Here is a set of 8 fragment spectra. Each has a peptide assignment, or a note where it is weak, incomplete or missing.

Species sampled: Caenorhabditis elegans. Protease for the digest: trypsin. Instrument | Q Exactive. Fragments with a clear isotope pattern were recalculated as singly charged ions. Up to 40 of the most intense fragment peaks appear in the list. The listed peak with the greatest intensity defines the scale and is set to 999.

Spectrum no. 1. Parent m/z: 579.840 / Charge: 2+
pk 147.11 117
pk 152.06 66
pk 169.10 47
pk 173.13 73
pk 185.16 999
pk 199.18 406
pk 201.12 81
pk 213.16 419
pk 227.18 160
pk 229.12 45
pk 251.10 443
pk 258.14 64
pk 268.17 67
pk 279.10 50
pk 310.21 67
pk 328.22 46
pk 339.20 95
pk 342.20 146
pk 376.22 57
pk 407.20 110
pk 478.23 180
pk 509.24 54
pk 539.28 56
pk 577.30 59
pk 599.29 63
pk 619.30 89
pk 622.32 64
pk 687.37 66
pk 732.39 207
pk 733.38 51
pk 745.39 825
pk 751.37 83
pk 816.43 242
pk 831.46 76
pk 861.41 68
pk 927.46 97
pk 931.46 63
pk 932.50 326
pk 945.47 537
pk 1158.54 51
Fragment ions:
147.11: y1
199.18: a2
227.18: b2
258.14: y2-NH3
310.21: b3-H2O
328.22: b3
376.22: y3
619.30: y5
732.39: y6
831.46: y7
932.50: y8
Best candidate: LLTVIN[Deamidated]QTQK
Chance of being right: 60%
Competing matches: LLTVINQ[Deamidated]TQK, 35%

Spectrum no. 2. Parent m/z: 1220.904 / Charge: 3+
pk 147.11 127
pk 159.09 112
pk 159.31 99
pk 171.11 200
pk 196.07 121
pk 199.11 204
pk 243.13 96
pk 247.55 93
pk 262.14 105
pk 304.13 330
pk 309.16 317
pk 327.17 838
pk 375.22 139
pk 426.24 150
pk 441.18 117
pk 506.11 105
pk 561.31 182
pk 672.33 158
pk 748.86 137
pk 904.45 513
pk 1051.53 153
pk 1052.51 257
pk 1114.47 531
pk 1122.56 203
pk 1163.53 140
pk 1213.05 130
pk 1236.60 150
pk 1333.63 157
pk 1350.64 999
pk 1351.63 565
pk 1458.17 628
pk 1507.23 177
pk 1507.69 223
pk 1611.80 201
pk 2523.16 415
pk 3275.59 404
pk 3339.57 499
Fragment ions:
147.11: y1
159.09: immonium W
171.11: internal PT-CO
199.11: internal PT
262.14: y2
304.13: b3-H2O
309.16: internal PTQ-H2O
327.17: internal PTQ
375.22: y3
426.24: internal PTQV
561.31: y4
672.33: y5-NH3
904.45: y7
1051.53: y8
1122.56: y9
1213.05: b21++
1236.60: y10
1333.63: y11-NH3
1350.64: y11
1507.23: y25++
2523.16: y21
3275.59: y28-CH4SO
3339.57: y28
Best candidate: SSFPTQVN[Deamidated]YLVDLM[Oxidation]HDADFINNAFNTQWLDK
Chance of being right: 70%
Competing matches: SSFPTQVNYLVDLM[Oxidation]HDADFIN[Deamidated]NAFNTQWLDK, 10%; SSFPTQ[Deamidated]VNYLVDLM[Oxidation]HDADFINNAFNTQWLDK, 5%

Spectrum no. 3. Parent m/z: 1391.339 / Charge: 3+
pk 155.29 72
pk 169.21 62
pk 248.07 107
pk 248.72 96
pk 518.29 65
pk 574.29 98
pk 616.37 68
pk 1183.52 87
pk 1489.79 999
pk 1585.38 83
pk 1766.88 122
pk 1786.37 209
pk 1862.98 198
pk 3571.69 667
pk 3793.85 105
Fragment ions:
248.07: b2
518.29: y5
1489.79: y14
1862.98: y17
3793.85: y35-H2O
Best candidate: SC[Carbamidomethyl]IAGLPPVEEHMTFNPNADEPLYPAEEIYGIVGSNLK
Chance of being right: 60%
Competing matches: n/a

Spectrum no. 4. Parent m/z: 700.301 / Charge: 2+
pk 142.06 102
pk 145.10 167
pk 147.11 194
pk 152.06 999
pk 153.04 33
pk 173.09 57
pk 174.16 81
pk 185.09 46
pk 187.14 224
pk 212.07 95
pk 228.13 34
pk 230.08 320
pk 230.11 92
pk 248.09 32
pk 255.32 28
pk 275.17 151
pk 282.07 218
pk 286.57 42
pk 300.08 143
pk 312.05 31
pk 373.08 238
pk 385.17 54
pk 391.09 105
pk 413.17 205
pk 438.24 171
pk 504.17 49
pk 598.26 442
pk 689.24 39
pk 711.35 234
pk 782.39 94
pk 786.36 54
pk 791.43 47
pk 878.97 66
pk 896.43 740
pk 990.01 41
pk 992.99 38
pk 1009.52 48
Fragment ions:
147.11: y1
228.13: internal IN
275.17: y3
373.08: b3-H2O
391.09: b3
438.24: y4
504.17: b4
598.26: y5
689.24: b6
711.35: y6
782.39: y7
896.43: y8
1009.52: y9
Best candidate: [Formyl]-DSC[Carbamidomethyl]INAIC[Carbamidomethyl]YGAK
Chance of being right: 65%
Competing matches: DS[Formyl]C[Carbamidomethyl]INAIC[Carbamidomethyl]YGAK, 25%

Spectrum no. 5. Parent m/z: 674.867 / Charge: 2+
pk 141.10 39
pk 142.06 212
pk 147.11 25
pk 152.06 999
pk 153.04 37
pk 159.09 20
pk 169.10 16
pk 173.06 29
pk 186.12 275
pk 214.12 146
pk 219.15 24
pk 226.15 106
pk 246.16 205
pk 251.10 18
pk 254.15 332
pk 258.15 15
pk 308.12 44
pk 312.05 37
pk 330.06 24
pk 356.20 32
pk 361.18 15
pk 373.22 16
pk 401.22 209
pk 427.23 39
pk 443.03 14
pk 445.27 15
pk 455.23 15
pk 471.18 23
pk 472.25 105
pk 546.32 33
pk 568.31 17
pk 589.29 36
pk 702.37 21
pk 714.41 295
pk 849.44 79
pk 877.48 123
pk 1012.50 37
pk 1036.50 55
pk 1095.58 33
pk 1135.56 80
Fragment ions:
147.11: y1
226.15: a2
254.15: b2
258.15: y2-NH3
373.22: a3
401.22: b3
455.23: b4-NH3
472.25: b4
546.32: y5
714.41: y7
877.48: y8
1095.58: y10
Best candidate: [Delta:H(2)C(2)]-LNFAYPATGLQK
Chance of being right: 90%
Competing matches: n/a
Order not fixed by the main ion series: L1-N2, P6-A7, T8-Q11

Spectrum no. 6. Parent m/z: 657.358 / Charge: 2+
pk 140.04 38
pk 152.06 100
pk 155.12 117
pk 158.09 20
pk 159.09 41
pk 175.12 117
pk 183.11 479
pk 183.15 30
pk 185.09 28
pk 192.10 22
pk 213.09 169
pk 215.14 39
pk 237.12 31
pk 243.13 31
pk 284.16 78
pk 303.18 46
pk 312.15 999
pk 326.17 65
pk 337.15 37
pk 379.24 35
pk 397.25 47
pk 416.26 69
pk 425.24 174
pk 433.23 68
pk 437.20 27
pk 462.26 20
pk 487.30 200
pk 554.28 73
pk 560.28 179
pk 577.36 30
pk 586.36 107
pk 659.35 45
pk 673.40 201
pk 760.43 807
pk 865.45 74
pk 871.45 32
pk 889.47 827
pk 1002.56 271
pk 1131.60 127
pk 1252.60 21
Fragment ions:
155.12: a2
158.09: y1-NH3
175.12: y1
183.11: b2
215.14: internal EL-CO
243.13: internal EL
284.16: a3
303.18: y2
312.15: b3
397.25: a4
416.26: y3
425.24: b4
487.30: y4
554.28: b5
586.36: y5
673.40: y6
760.43: y7
871.45: y8-H2O
889.47: y8
1002.56: y9
1131.60: y10
Best candidate: [Delta:H(2)C(2)]-VGELESSVALQR
Chance of being right: 85%
Competing matches: n/a
Order not fixed by the main ion series: V1-G2

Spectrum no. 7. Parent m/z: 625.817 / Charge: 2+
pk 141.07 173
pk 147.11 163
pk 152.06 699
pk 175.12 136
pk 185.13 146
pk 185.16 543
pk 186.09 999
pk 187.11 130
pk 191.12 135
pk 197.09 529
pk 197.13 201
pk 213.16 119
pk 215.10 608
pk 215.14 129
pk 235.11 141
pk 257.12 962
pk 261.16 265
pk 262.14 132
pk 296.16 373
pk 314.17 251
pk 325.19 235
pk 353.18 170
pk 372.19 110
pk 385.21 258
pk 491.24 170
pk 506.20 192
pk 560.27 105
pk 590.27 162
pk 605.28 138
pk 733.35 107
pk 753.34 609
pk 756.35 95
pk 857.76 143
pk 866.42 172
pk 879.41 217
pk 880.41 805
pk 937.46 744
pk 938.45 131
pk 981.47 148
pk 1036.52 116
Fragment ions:
147.11: y1
187.11: a2
197.09: b2-H2O
215.10: b2
262.14: y2
296.16: b3-H2O
314.17: b3
372.19: y3-H2O
385.21: b4
590.27: y5
753.34: y6
866.42: y7
937.46: y8
1036.52: y9
Best candidate: [Delta:H(2)C(2)]-TSVAIYAEQDK
Chance of being right: 85%
Competing matches: n/a
Order not fixed by the main ion series: T1-S2, A7-Q9

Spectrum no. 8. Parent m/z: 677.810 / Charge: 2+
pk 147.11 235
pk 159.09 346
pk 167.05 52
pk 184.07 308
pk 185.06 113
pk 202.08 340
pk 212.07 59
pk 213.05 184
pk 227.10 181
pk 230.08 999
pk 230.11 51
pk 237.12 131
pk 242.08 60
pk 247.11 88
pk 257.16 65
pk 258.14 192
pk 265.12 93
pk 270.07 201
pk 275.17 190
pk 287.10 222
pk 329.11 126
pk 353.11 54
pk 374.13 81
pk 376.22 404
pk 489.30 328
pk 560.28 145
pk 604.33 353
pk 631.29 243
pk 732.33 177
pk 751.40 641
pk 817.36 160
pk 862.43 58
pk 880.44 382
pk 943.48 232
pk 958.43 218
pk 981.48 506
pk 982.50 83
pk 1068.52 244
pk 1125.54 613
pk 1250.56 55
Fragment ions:
147.11: y1
202.08: a2
212.07: b2-H2O
213.05: b2-NH3
230.08: b2
230.11: internal TQ
257.16: y2-H2O
258.14: y2-NH3
270.07: b3-NH3
275.17: y2
287.10: b3
374.13: b4
376.22: y3
489.30: y4
604.33: y5
751.40: y6
862.43: y7-H2O
880.44: y7
981.48: y8
1068.52: y9
1125.54: y10
Best candidate: NN[Deamidated]GSTEFDLTQK
Chance of being right: 70%
Competing matches: N[Deamidated]NGSTEFDLTQK, 30%